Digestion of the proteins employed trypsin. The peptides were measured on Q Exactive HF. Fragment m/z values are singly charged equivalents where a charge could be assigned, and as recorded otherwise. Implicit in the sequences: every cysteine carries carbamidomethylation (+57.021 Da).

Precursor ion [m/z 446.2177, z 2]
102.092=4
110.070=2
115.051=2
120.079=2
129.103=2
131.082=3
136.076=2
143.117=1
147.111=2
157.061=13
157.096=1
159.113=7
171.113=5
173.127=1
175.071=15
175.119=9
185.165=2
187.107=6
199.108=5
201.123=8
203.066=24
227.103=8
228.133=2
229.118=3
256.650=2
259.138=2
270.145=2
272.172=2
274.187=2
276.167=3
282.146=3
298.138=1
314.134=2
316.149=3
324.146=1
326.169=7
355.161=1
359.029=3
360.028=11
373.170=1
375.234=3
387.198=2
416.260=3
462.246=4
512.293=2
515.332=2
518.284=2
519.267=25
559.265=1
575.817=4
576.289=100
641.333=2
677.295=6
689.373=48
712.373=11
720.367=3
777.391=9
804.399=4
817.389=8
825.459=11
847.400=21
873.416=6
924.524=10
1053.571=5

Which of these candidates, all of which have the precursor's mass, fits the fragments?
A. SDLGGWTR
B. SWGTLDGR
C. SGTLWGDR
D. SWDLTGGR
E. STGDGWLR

Choice A (SDLGGWTR).

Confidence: 99%
Identified fragments: 576.289 y5+, 689.373 y6+, 519.267 y4+, 203.066 b2+, 175.071 a2+, 175.119 y1+, 201.123 internal DL-CO, 171.113 internal LG, 462.246 y3+, 804.399 y7+, 276.167 y2+, 316.149 b3+, 229.118 internal DL, 115.051 internal GG, 259.138 y2-NH3+, 228.133 internal LGG, 143.117 internal LG-CO, 373.170 b4+, 355.161 b4-H2O+, 559.265 y5-NH3+, 298.138 b3-H2O+